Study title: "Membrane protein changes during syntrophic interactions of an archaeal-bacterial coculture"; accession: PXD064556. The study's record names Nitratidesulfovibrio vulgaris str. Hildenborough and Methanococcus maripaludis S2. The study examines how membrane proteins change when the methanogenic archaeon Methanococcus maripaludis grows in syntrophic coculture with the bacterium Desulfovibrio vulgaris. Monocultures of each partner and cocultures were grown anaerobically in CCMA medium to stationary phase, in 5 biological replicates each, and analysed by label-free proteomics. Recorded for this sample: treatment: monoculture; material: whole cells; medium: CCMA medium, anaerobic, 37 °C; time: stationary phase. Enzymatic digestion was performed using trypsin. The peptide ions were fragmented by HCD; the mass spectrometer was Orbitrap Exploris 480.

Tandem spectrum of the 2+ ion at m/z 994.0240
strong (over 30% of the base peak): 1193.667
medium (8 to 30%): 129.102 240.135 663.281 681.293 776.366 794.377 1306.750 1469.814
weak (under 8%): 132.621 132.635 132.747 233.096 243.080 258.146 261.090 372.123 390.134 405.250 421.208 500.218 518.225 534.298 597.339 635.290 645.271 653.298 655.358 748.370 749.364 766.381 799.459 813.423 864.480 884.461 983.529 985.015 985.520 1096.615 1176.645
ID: EMEKYIPIVASAHETIR
Confidence: firm, 99%
Chemical formula: C88H143N23O27S | Organism: Methanococcus maripaludis | Measured neutral mass: 1986.033 Da | Order taken from the database: E1-M2, S11-A12, H13-R17
Annotated peaks: 655.36 y5, 813.42 y7, 884.46 y8, 983.53 y9, 1096.62 y10, 1193.67 y11, 597.34 y11²⁺, 1306.75 y12, 1469.81 y13, 799.46 y14²⁺, 261.09 b2, 390.13 b3, 518.23 b4, 681.29 b5, 794.38 b6, 1176.65 y11-NH3, 243.08 b2-H2O, 372.12 b3-H2O, 500.22 b4-H2O, 663.28 b5-H2O, 776.37 b6-H2O, 233.10 a2, 653.30 a5, 766.38 a6, 985.02 prec-H2O²⁺, 240.14 EK-H2O internal, 258.15 EK internal, 405.25 KYI internal, 421.21 EKY internal, 985.52 prec-H2O²⁺ 13C